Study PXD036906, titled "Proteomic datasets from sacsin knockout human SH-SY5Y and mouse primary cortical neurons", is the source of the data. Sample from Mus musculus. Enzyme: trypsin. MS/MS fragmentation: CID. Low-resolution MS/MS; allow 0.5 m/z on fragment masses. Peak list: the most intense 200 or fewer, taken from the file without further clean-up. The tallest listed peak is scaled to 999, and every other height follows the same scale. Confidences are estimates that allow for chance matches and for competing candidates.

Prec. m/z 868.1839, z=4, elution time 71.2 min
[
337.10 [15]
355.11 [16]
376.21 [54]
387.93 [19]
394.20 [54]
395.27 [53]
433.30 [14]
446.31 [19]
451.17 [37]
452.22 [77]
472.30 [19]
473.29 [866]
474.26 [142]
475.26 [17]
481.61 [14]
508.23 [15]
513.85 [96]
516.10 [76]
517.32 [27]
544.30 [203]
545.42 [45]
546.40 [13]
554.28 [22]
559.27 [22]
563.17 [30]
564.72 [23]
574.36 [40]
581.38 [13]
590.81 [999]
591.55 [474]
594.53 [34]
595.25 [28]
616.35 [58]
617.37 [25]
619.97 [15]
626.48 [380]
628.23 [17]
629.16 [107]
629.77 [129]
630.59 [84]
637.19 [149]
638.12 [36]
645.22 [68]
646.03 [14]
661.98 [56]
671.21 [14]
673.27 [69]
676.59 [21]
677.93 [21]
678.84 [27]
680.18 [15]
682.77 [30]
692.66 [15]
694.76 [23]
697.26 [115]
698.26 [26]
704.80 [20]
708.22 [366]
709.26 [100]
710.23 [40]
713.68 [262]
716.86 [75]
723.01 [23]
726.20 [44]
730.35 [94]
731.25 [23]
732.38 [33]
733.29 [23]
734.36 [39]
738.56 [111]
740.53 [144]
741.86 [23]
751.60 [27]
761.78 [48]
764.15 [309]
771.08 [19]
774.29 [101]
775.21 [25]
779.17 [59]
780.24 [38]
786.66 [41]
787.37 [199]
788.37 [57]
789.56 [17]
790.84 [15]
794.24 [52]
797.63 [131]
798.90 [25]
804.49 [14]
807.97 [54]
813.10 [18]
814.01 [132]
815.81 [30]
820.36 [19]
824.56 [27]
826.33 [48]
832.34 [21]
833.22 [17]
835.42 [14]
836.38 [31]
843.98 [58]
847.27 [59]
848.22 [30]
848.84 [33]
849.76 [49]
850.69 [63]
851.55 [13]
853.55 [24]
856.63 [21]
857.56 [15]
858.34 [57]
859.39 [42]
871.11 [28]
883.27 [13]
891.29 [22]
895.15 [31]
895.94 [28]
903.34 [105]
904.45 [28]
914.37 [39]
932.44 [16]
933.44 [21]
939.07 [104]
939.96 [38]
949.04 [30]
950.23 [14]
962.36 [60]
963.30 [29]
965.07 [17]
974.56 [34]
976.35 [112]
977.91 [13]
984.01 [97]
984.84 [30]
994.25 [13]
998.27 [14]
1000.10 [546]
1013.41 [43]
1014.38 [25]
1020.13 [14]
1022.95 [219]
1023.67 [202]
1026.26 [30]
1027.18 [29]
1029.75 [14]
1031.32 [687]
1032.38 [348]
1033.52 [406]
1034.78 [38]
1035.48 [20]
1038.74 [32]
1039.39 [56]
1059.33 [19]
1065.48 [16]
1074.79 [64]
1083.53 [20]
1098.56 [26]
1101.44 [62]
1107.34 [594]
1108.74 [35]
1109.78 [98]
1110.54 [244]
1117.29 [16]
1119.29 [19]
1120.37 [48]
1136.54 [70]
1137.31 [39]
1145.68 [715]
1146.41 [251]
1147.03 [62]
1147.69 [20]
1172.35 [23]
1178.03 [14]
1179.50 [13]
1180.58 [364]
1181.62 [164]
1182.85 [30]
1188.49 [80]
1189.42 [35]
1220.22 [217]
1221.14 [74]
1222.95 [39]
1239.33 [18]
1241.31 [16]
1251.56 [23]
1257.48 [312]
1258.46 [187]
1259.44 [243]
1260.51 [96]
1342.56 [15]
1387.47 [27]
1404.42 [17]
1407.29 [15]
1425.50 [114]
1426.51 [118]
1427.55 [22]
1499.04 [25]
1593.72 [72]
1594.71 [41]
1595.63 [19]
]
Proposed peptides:
#1 [TMT6plex]-SEGAAEEQPEPAPAPEQEAAAPGPAAGGEAPK[TMT6plex]	0.99
Modifications: a TMT 6/10/11-plex tag on the N-terminus and a TMT 6/10/11-plex tag on K32 | Monoisotopic mass: 3468.7051 Da | Matched intensity: 48% | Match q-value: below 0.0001 | Protein match: Brain acid soluble protein 1 (Basp1, Q91XV3) | Organism: Mus musculus | Measured neutral mass: 3468.706 Da | Order not fixed by the main ion series: S1-A5, P9-E10, P11-A12, P13-A14, P15-E18, P24-A25
Assigned peaks:
376.21,y1
473.29,y2
544.30,y3
673.27,y4
730.35,y5
787.37,y6
858.34,y7
513.85,y9^2
1083.53,y10
1180.58,y11
590.81,y11^2
1251.56,y12
626.48,y12^2
697.26,y14^2
939.07,y18^2
1022.95,y20^2
1107.34,y22^2
1220.22,y24^2
645.22,b5
774.29,b6
903.34,b7
1031.32,b8
1257.48,b10
1425.50,b12
1593.72,b14
1109.78,b20^2
1145.68,b21^2
1013.41,b8-H2O
474.26,y2 M+1
545.42,y3 M+1
646.03,b5 M+1
731.25,y5 M+1
775.21,b6 M+1
788.37,y6 M+1
904.45,b7 M+1
1032.38,b8 M+1
1181.62,y11 M+1
1258.46,b10 M+1
1426.51,b12 M+1
1594.71,b14 M+1